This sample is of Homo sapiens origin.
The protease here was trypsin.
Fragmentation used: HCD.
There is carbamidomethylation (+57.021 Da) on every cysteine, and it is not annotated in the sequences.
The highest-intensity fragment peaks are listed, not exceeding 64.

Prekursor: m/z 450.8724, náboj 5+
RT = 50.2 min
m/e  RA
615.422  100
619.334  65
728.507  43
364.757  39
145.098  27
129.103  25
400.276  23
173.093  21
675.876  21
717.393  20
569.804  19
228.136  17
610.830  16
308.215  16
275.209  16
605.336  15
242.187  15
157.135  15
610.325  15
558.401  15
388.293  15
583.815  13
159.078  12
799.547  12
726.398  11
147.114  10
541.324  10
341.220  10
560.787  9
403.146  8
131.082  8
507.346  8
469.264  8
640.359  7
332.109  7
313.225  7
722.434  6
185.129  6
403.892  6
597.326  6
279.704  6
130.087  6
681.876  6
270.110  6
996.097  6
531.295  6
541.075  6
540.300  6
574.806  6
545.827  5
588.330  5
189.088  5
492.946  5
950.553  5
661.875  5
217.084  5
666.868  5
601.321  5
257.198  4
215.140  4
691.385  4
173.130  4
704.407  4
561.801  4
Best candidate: ASEDLKKHGATVLTALGGILKK
Estimated confidence: secure, 99%
Molecular formula: C100H176N28O30
Calculated mass: 2249.3107 Da
Mass error: +6.6 ppm
Bonds covered: 12 of 21
Observed mass: 2249.326 Da
Peak annotations: y1-H2O at 129.103, y1-NH3 at 130.087, a2 at 131.082, AT-CO internal at 145.098, y1 at 147.114, AL-CO internal at 157.135, b2 at 159.078, AT internal at 173.093, AL internal at 185.129, SE-CO internal at 189.088, LT internal at 215.140, SE internal at 217.084, LGG internal at 228.136, LK internal at 242.187, y2-H2O at 257.198, b3-H2O at 270.110, y2 at 275.209, y5(2+) at 279.704, y6(2+) at 308.215, SED internal at 332.109, LGGI internal at 341.220, y7(2+) at 364.757, y3 at 388.293, y8(2+) at 400.276, b4 at 403.146, y10(2+) at 507.346, y5 at 558.401, b11(2+) at 569.804, b12-H2O(2+) at 610.325, b12-H2O(2+) isotope at 610.830, y6 at 615.422, b12(2+) at 619.334, b13-H2O(2+) at 666.868, b13(2+) at 675.876, b14-H2O(2+) at 717.393, b14(2+) at 726.398, y7 at 728.507, y8 at 799.547